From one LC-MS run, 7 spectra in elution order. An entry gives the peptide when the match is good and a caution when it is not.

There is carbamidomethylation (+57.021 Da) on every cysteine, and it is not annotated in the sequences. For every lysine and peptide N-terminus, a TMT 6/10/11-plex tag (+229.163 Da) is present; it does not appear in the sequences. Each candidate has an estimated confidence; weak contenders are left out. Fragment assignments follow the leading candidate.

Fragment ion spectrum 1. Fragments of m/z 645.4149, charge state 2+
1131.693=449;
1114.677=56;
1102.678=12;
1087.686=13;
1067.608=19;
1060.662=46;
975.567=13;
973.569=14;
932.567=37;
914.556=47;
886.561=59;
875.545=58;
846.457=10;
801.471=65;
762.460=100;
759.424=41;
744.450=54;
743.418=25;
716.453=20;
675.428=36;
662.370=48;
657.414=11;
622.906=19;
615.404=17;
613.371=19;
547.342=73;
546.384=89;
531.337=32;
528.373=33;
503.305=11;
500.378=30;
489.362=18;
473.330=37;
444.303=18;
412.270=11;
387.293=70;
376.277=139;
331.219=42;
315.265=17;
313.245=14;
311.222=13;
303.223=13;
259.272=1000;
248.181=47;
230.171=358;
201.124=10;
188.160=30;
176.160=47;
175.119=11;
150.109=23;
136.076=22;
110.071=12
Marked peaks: none made
Putative peptide: no peptide assigned

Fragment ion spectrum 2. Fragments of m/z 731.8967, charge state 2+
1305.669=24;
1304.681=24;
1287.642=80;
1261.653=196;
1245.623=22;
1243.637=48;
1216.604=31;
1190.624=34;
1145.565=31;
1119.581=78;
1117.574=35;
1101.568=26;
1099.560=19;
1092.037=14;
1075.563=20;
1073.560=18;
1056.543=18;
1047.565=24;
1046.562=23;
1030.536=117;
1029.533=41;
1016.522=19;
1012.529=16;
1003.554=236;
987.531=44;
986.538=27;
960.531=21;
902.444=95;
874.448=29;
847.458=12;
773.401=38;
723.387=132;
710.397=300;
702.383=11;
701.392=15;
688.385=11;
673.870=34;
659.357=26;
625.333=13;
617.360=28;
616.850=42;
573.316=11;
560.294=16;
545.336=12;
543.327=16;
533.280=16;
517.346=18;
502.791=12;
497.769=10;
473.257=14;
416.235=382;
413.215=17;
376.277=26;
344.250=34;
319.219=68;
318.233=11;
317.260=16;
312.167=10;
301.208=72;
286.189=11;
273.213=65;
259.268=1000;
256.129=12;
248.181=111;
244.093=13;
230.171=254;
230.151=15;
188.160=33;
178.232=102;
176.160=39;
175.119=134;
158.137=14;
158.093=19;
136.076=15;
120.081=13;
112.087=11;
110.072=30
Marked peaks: none made
Putative peptide: unassigned

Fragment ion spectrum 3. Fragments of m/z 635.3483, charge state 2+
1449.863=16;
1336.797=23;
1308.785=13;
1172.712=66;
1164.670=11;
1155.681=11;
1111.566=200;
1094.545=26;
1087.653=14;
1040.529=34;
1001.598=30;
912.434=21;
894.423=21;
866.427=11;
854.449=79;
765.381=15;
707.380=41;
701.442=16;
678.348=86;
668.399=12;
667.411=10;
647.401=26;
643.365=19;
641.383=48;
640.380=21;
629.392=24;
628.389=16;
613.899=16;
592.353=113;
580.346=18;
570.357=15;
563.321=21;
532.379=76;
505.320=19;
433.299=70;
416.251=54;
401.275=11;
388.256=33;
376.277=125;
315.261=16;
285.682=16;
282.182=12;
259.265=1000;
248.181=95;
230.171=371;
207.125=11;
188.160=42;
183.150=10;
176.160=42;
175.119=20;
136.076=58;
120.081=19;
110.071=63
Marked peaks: none made
Putative peptide: none found

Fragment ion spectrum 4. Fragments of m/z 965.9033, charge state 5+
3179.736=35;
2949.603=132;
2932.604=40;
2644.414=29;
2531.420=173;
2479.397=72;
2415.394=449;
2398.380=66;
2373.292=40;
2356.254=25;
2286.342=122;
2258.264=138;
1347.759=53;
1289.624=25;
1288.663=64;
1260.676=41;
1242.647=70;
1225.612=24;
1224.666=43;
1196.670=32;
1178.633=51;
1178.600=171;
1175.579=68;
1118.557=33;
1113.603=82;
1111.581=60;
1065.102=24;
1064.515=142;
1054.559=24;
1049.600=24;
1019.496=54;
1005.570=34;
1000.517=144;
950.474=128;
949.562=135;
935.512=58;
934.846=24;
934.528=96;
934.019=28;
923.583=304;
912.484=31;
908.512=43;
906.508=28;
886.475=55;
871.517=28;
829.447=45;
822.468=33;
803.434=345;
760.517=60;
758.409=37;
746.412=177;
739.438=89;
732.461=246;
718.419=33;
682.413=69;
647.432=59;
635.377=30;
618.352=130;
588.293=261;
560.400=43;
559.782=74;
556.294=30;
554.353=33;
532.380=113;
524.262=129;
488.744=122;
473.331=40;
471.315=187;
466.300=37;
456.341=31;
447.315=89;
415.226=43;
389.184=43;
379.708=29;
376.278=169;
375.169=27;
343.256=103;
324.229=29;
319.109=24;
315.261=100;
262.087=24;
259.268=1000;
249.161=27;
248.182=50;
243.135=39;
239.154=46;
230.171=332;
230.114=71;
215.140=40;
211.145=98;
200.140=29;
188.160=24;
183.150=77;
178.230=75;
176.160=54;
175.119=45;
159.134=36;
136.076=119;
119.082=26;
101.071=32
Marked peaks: none made
Putative peptide: none found

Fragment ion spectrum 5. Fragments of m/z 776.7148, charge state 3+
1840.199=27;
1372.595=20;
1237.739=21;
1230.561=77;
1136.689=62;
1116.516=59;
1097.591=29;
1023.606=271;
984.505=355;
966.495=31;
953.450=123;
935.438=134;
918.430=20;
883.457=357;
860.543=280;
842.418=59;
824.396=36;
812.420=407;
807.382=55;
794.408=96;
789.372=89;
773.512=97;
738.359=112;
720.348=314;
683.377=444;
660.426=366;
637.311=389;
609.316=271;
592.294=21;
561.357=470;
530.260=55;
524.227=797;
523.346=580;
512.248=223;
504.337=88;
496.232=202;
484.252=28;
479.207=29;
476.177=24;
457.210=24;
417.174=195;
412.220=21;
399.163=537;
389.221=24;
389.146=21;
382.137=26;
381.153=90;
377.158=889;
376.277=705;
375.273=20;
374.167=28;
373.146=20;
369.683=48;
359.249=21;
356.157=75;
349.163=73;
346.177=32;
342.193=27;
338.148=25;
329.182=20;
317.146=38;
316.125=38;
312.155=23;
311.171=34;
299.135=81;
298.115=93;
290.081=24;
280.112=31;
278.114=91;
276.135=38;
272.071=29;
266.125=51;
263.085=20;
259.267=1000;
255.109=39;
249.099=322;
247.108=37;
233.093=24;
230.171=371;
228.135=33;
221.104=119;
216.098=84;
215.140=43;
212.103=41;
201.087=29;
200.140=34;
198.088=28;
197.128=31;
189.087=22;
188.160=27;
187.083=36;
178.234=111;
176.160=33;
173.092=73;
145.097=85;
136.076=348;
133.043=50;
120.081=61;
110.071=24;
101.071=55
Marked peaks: none made
Putative peptide: not identified

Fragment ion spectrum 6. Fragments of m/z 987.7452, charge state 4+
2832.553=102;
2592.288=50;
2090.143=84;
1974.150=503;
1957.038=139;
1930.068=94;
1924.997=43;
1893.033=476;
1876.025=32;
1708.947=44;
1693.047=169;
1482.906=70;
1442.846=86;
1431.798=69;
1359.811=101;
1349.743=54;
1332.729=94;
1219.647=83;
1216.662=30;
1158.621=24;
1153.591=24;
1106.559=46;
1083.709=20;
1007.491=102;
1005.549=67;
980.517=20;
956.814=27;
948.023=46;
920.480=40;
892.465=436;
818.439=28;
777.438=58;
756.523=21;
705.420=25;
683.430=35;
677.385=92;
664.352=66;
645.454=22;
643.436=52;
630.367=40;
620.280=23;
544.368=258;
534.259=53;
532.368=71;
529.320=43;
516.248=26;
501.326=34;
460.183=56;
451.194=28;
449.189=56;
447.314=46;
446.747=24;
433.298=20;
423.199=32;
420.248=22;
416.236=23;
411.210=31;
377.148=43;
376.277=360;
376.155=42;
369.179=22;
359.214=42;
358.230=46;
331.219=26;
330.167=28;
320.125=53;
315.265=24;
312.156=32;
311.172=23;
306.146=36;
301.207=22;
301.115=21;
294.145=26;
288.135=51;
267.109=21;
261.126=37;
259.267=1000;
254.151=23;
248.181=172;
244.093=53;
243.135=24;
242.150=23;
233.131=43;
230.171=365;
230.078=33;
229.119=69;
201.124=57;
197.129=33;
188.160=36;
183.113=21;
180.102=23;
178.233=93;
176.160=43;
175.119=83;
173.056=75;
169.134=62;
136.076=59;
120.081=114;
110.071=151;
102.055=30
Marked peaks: none made
Putative peptide: none found

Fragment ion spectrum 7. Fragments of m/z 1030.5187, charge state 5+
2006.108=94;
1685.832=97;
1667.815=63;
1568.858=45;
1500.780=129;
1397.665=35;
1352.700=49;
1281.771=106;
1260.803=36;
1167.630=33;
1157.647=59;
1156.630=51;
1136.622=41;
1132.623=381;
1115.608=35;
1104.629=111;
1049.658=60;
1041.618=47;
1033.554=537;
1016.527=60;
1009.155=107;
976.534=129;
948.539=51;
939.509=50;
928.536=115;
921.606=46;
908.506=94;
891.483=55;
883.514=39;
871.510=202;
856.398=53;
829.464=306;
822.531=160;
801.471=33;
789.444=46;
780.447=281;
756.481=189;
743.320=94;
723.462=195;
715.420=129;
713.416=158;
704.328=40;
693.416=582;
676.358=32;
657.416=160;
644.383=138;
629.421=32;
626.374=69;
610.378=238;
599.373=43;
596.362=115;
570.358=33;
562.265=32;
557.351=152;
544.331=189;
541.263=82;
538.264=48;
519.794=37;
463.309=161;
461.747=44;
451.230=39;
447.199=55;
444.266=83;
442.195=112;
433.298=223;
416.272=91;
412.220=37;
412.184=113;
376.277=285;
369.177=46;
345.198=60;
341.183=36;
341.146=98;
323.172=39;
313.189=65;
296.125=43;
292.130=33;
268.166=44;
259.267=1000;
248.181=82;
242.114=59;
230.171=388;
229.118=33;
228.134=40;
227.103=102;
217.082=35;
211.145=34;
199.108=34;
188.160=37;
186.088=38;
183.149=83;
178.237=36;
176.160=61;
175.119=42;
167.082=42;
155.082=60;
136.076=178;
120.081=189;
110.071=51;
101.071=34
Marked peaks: none made
Putative peptide: no peptide assigned

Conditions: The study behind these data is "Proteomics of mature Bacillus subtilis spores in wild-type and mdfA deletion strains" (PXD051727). The sample was prepared from Bacillus subtilis PY79. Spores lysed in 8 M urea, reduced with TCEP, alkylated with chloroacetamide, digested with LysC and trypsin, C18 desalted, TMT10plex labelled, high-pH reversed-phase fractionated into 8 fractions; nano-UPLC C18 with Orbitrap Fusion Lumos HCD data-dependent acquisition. Recorded for this sample: strain: PY79; material: mature spores; extract: high pH reversed-phase peptide fraction; fraction: 4. Proteins were cut into peptides with trypsin.